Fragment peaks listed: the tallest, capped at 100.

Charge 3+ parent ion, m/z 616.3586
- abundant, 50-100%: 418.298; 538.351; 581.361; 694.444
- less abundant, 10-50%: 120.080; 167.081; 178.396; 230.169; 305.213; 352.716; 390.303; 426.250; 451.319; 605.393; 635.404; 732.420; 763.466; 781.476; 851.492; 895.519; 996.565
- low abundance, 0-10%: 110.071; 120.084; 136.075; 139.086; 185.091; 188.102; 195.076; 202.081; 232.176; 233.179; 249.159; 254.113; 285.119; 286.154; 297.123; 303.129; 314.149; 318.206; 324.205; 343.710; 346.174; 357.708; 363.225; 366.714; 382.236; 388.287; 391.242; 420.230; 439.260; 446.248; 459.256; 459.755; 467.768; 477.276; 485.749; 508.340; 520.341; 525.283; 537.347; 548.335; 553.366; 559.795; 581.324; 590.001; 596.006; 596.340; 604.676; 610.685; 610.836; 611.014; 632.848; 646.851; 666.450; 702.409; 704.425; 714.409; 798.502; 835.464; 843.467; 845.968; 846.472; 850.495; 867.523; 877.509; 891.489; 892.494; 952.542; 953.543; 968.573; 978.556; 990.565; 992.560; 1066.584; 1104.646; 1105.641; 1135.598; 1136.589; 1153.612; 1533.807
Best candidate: [TMTpro]-IYISNTFS[Dehydrated]PSK[TMTpro]
Assignment confidence: high, 90%
Runners-up: -
Modifications: a TMTpro tag on the N-terminus, dehydration on S8 and a TMTpro tag on K11
Theoretical neutral mass: 1846.0486 Da
Share of listed intensity explained: 73%
Bonds covered: 10 of 10
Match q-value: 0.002
Protein: SWI/SNF-related matrix-associated actin-dependent regulator of chromatin subfamily D member 2 (SMARCD2, Q92925)
Observed mass: 1846.054 Da
Residues the ladder does not order: none
Matched peaks: {"y1": 451.319, "y2": 538.351, "y3": 635.404, "y3 2+": 318.206, "y4": 704.425, "y4 2+": 352.716, "y5": 851.492, "y5 2+": 426.250, "y6": 952.542, "y7": 1066.584, "y8": 1153.612, "b1": 418.298, "b2": 581.361, "b3": 694.444, "b4": 781.476, "b5": 895.519, "b6": 996.565, "y2-H2O": 520.341, "y4-H2O 2+": 343.710, "y6-H2O 2+": 467.768, "y7-NH3 2+": 525.283, "y8-H2O": 1135.598, "y8-NH3": 1136.589, "b4-H2O": 763.466, "b5-H2O": 877.509, "b6-H2O": 978.556, "a1": 390.303, "a2": 553.366, "a3": 666.450, "a5": 867.523, "a6": 968.573, "precursor-NH3 3+": 610.685, "S[Dehydrated]P-CO internal": 139.086, "S[Dehydrated]P internal": 167.081, "PS internal": 185.091, "SN internal": 202.081, "S[Dehydrated]PS internal": 254.113, "SNT-H2O internal": 285.119, "SNT internal": 303.129, "FS[Dehydrated]P internal": 314.149, "imm. F": 120.080, "imm. Y": 136.075, "whole tag": 305.213, "y6 iso1": 953.543}

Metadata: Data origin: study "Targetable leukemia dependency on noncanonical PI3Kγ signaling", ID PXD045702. Sample organism: Homo sapiens. Conditions of this sample: extract: phosphopeptide enrichment (Fe-NTA). Proteolysis was carried out with trypsin. Acquisition details: instrument Orbitrap Fusion Lumos, fragmentation HCD.